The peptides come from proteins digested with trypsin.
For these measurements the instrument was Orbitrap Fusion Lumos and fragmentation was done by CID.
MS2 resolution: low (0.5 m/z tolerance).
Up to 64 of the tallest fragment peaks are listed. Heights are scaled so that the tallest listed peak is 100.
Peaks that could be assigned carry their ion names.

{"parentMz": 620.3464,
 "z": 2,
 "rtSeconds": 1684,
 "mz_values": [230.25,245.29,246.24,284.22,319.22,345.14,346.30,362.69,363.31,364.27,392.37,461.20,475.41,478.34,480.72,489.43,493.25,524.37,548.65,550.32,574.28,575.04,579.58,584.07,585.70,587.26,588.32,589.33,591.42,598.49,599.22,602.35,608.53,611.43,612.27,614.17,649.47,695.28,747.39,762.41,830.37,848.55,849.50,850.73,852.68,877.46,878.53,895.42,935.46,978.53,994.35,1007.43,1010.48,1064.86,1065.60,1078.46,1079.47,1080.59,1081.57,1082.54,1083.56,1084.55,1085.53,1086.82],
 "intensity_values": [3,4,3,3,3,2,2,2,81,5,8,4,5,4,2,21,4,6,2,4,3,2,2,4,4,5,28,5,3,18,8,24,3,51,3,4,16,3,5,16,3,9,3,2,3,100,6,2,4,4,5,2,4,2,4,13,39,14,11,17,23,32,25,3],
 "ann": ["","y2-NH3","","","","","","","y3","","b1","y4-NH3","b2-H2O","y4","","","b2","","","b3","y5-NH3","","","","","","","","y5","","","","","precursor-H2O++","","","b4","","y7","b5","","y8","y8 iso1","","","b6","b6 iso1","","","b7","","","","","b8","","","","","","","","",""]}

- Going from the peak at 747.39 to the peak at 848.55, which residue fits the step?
  With a residue mass of 101.05, threonine (T) matches the gap of 101.16.

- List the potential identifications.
  (tmtpro)-STGVLDTSR
Conf.: confident

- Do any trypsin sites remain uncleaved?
  None.